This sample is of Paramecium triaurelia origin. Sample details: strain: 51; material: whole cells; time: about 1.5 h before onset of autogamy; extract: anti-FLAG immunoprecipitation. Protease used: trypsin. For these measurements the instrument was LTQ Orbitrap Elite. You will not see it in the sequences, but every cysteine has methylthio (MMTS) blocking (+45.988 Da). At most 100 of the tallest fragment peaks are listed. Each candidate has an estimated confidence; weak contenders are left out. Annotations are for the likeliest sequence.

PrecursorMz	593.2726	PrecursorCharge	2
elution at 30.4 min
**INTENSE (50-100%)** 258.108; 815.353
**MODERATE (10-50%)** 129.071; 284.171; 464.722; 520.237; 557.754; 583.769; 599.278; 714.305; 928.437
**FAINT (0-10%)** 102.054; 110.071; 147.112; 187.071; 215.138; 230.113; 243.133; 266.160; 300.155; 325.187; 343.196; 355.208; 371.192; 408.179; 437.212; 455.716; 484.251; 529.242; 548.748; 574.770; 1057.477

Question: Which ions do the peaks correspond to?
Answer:
102.054 → imm. E
110.071 → imm. H
147.112 → y1
187.071 → internal GE
215.138 → internal LT
230.113 → a3
243.133 → internal EL
258.108 → b3
266.160 → y2-H2O
284.171 → y2
300.155 → internal GEL
343.196 → a4
355.208 → y3
371.192 → b4
408.179 → y7++
455.716 → y8-H2O++
464.722 → y8++
484.251 → y4
520.237 → y9-H2O++
529.242 → y9++
548.748 → y10-H2O++
557.754 → y10++
599.278 → y5
714.305 → y6
815.353 → y7
928.437 → y8
1057.477 → y9

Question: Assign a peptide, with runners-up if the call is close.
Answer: AGELTDDEAHK (99%)

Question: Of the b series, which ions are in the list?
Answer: b3 and b4.